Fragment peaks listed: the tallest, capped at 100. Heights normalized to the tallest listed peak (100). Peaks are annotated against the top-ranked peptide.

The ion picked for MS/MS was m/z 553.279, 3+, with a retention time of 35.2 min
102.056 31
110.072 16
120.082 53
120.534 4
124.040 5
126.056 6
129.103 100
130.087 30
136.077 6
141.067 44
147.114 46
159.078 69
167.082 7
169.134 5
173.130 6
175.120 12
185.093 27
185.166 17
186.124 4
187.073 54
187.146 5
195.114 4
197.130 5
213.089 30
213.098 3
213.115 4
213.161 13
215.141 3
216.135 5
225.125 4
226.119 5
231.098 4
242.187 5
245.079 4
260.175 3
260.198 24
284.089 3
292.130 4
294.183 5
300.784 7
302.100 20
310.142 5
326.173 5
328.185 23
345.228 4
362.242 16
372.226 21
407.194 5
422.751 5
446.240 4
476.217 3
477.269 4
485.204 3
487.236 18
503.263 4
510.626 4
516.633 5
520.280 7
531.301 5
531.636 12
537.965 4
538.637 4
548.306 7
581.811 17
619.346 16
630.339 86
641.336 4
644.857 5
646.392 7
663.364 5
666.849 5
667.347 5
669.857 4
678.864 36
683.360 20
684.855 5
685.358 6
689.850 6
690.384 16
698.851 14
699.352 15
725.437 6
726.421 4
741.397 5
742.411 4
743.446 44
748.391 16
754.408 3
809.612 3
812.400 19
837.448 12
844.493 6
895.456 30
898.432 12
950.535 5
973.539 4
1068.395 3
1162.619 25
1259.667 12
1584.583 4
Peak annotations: 147.114 y1, 362.242 y3, 477.269 y4, 548.306 y5, 619.346 y6, 690.384 y7, 837.448 y8, 950.535 y9, 1162.619 y11, 581.811 y11 2+, 1259.667 y12, 630.339 y12 2+, 678.864 y13 2+, 187.073 b2, 302.100 b3, 129.103 y1-H2O, 130.087 y1-NH3, 669.857 y13-H2O 2+, 284.089 b3-H2O, 159.078 a2, 310.142 internal DPP, 326.173 internal PDI, 407.194 internal DPPP, 520.280 internal PPPDI, 641.336 internal PPDIFA, 667.347 internal PPPDIF, 102.056 Imm-E, 120.082 Imm-F
Rank 1: GEDPPPDIFAAADSKK (prob. 99%)
Modifications: none
Elemental formula: C73H112N18O26
Theoretical neutral mass: 1656.7995 Da
Bond coverage: 12 of 15
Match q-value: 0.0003
Species: Homo sapiens
Neutral mass: 1656.815 Da
Stretches of unproven order: G1-E2, P6-D7, S14-K15

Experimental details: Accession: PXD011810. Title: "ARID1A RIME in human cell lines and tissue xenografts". The biological source of the sample is Homo sapiens. Recorded for this sample: treatment: BRG1 immunoprecipitation; extract: chromatin-bound proteins (RIME); method: Q Exactive HF, data-dependent MS2, label-free. Digestion of the proteins employed trypsin. Fragmentation was done with HCD.